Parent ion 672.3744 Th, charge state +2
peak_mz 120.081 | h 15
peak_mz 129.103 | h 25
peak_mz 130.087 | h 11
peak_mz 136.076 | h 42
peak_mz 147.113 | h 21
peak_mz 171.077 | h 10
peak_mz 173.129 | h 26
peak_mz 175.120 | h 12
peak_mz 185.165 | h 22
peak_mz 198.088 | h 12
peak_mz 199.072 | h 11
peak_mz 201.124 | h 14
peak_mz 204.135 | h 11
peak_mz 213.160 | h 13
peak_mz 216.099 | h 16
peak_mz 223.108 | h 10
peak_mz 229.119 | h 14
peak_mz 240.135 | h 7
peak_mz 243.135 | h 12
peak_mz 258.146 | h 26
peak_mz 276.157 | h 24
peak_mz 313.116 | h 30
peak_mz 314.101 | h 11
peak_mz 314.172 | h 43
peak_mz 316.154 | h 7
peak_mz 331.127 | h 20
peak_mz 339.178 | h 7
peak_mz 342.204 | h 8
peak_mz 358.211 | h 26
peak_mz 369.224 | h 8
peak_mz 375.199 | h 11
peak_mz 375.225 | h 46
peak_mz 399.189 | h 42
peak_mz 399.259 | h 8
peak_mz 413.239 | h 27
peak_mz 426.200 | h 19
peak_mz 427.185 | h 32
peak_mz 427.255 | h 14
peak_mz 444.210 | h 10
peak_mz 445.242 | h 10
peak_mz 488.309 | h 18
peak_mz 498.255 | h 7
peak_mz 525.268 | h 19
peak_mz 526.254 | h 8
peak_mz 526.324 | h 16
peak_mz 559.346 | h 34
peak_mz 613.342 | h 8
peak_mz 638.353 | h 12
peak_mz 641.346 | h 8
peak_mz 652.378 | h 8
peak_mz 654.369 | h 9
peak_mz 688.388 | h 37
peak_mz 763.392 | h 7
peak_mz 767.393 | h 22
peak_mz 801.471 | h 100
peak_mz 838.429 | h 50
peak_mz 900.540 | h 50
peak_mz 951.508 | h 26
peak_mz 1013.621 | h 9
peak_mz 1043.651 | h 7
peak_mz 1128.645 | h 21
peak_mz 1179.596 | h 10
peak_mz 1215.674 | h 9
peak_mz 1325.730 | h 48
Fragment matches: 147.11 (y1); 276.16 (y2); 375.23 (y3); 488.31 (y4); 559.35 (y5); 688.39 (y6); 801.47 (y7); 900.54 (y8); 1013.62 (y9); 1128.65 (y10); 1215.67 (y11); 216.10 (b2); 331.13 (b3); 444.21 (b4); 129.10 (y1-H2O); 130.09 (y1-NH3); 258.15 (y2-H2O); 198.09 (b2-H2O); 199.07 (b2-NH3); 313.12 (b3-H2O); 314.10 (b3-NH3); 426.20 (b4-H2O); 427.19 (b4-NH3); 525.27 (b5-H2O); 526.25 (b5-NH3); 638.35 (b6-H2O); 767.39 (b7-H2O); 838.43 (b8-H2O); 951.51 (b9-H2O); 185.17 (internal-LV-CO); 201.12 (internal-DL-CO); 213.16 (internal-LV); 229.12 (internal-DL); 243.14 (internal-LE); 314.17 (internal-LEA); 316.15 (internal-SDL); 342.20 (internal-VLE); 413.24 (internal-VLEA); 427.26 (internal-LEAI)
Proposed sequence: QSDLVLEAIVEK, 0.99
Modified residues: none; Theoretical neutral mass: 1342.7344 Da; Matched intensity: 71%; Bonds covered: 11 of 11; Precursor neutral mass: 1342.734 Da; Order not shown by the fragments: none

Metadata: Conditions of this sample: organism: Cuerna striata; material: spermatostyles (pooled from several males); extract: SDS-PAGE gel slice, in-gel tryptic digest; fraction: gel slice 3. Digestion: trypsin. The experiment used Orbitrap Fusion Lumos as its mass spectrometer.